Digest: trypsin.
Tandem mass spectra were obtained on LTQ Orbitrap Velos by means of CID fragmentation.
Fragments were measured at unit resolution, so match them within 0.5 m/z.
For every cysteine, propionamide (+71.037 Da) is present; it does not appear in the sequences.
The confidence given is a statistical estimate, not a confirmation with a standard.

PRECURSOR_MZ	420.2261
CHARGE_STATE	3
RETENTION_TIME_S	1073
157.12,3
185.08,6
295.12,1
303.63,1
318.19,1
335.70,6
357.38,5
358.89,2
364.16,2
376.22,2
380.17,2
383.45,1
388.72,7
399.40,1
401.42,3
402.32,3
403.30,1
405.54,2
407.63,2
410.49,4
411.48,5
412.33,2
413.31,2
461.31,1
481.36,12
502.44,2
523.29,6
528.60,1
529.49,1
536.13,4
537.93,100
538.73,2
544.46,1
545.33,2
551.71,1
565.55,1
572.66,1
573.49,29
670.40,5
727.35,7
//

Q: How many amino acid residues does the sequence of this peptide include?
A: 12 residues in total.

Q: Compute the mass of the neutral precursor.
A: A neutral mass of 1257.656 Da follows from (m/z − 1.00728) × 3.

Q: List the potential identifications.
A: LAIDQEGAGKEK
Reliability: very strong, 99%
Alternatives: none found

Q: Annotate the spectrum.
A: y(10)²⁺ at 537.93, y(11)²⁺ at 573.49, y(9)²⁺ at 481.36, b(7) at 727.35, b(2) at 185.08, b(5)-H2O at 523.29, b(6)²⁺ at 335.70, b(6) at 670.40, a(2) at 157.12, b(4) at 413.31, b(7)²⁺ at 364.16